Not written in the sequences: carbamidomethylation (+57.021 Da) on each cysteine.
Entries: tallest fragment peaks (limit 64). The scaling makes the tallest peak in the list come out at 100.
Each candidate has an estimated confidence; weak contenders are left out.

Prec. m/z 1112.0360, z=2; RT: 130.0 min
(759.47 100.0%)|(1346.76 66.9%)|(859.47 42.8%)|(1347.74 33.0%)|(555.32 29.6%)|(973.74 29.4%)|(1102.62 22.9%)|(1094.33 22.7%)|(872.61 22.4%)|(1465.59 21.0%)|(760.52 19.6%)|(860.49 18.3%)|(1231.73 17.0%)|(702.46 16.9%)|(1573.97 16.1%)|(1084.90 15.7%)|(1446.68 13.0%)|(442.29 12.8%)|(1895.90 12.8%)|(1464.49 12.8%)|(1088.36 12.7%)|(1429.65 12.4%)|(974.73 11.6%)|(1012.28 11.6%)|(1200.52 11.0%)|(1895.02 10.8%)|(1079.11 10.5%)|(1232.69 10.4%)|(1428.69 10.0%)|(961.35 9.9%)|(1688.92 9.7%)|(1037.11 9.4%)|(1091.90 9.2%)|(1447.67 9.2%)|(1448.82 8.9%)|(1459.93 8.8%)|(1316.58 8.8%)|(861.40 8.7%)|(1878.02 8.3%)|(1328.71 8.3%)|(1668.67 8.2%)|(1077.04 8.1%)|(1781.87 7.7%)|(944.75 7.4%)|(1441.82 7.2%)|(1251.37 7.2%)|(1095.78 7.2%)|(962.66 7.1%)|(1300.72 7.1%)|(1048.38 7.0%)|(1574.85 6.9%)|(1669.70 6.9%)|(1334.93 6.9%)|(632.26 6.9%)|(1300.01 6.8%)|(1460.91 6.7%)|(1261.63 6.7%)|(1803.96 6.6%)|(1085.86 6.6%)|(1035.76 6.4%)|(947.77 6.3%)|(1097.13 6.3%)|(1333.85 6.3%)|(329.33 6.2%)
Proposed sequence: EAGYNDNIDEETIGFIIGPR - near certain
Chemical formula: C97H147N25O35
Calculated mass: 2222.0491 Da
Precursor error: +3.7 ppm
Backbone bonds with an ion: 14 of 19
Order not fixed by the main ion series: E1-A2, G3-N5, G18-R20
Peak assignments:
* 759.47 = y7
* 1346.76 = y12
* 859.47 = b8-H2O
* 1347.74 = y12 13C
* 555.32 = y5
* 973.74 = y9
* 1102.62 = y10
* 872.61 = y8
* 760.52 = y7 13C
* 860.49 = b8-H2O 13C
* 1231.73 = y11
* 702.46 = y6
* 1573.97 = y14
* 1446.68 = b13-H2O
* 442.29 = y4
* 1895.90 = b17 13C
* 974.73 = y9 13C
* 1012.28 = y18 2+
* 1895.02 = b17
* 1232.69 = y11 13C
* 1688.92 = y15
* 1447.67 = b13-H2O 13C
* 1459.93 = y13
* 1328.71 = y12-H2O
* 1668.67 = b15
* 1781.87 = b16
* 1441.82 = y13-H2O
* 1574.85 = y14 13C
* 1669.70 = b15 13C
* 632.26 = b6-H2O
* 1460.91 = y13 13C
* 329.33 = y3

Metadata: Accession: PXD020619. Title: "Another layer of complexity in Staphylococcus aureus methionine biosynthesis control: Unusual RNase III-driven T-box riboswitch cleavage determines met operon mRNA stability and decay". The biological material was derived from Staphylococcus aureus subsp. aureus str. Newman. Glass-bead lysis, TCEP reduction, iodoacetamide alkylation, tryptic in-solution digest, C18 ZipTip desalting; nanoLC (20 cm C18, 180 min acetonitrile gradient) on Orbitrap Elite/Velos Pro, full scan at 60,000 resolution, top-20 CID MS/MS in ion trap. Digestion: trypsin. Fragmentation mode: CID. Fragments were measured at unit resolution, so match them within 0.5 m/z.